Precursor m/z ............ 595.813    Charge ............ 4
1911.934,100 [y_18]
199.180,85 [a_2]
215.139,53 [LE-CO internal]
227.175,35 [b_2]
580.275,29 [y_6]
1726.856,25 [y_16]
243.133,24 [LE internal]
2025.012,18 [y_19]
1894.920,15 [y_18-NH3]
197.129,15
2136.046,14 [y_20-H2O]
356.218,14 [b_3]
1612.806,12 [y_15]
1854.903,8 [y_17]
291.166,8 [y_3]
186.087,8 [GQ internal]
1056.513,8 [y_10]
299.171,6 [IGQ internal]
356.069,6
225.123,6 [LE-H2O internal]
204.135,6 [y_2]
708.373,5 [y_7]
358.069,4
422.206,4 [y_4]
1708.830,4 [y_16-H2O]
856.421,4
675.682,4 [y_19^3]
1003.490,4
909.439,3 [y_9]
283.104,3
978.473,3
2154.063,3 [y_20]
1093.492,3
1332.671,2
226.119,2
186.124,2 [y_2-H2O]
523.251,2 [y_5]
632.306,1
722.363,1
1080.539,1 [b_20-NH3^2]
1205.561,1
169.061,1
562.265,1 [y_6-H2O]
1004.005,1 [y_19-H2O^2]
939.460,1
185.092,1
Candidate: ILEIGQNGIRTEFSNKGTMSGK [confident]
Formula: C101H170N30O34S | Calculated monoisotopic mass: 2379.2216 Da | Bonds covered: 14 of 21 | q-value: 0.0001 | Protein's organism: Nitrososphaera viennensis | Observed mass: 2379.223 Da | Residues the ladder does not order: G8-E12, S14-N15, G21-K22

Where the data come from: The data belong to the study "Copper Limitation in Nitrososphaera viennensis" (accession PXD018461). The sample was taken from Nitrososphaera viennensis EN76. Experimental condition: strain: EN76; material: cells; treatment: copper limitation (TETA chelator); time: 13 days; extract: TRIzol protein extract. Peptides were generated by digestion with trypsin. Spectra from Q Exactive Plus. Fragment m/z values are singly charged equivalents where a charge could be assigned, and as recorded otherwise.